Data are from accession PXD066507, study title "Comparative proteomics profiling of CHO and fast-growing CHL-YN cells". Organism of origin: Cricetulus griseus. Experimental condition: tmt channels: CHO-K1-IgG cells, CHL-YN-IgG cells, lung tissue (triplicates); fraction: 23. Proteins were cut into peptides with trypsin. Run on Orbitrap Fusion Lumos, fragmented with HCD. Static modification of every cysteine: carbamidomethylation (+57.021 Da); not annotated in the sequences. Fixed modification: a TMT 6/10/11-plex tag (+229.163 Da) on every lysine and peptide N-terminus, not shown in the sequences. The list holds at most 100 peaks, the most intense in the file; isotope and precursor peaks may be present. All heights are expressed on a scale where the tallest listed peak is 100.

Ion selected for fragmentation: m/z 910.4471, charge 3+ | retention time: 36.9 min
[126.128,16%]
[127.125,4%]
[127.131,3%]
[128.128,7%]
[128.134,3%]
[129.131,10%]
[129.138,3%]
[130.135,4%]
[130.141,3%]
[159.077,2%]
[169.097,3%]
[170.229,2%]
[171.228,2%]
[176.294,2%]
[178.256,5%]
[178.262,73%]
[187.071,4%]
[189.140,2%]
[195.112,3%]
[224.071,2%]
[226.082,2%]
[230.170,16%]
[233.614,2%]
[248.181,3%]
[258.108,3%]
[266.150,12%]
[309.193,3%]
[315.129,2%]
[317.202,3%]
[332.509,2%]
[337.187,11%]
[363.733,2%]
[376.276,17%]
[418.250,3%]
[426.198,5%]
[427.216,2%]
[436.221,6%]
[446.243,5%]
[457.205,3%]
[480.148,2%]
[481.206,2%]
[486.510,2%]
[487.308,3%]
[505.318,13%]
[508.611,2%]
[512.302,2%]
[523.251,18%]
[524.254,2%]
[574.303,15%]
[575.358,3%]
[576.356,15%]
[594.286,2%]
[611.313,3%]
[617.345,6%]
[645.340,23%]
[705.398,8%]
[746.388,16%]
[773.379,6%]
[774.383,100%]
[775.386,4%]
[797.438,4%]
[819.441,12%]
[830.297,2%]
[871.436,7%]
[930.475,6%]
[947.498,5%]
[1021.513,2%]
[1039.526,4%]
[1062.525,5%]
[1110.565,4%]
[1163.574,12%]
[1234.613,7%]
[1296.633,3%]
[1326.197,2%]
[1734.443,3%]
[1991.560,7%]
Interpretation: SEQAEPPAAADAQATDQNEAEK
Conf.: confident
Also possible: none
Mods: only the fixed ones | Theoretical neutral mass: 2728.3193 Da | Share of listed intensity explained: 73% | Cleavages seen: 18 of 21 | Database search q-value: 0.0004 | Species: Cricetulus griseus | Measured neutral mass: 2728.319 Da | Order not shown by the fragments: P7-A8, A10-D11, A12-Q13
Peak labels:
reporter ion	126.128
reporter ion	127.125
reporter ion	127.131
reporter ion	128.128
reporter ion	128.134
reporter ion	129.131
reporter ion	129.138
reporter ion	130.135
reporter ion	130.141
int(AD-28)	159.077
int(PA)	169.097
int(AD)	187.071
int(PP)	195.112
intact tag	230.170
int(EQ)	258.108
int(PPA)	266.150
int(DAQ)	315.129
b1	317.202
int(PPAA)	337.187
y1	376.276
a2	418.250
int(QAEP)	426.198
b2	446.243
y2-18	487.308
y2	505.318
y7-17^2+	523.251
b3	574.303
y3	576.356
a4	617.345
b4	645.340
y4	705.398
a5	746.388
b5	774.383
b5 isotope	775.386
y5	819.441
b6	871.436
y6-17	930.475
y6	947.498
b8-18	1021.513
b8	1039.526
y7	1062.525
b9	1110.565
y8	1163.574
y9	1234.613
b11	1296.633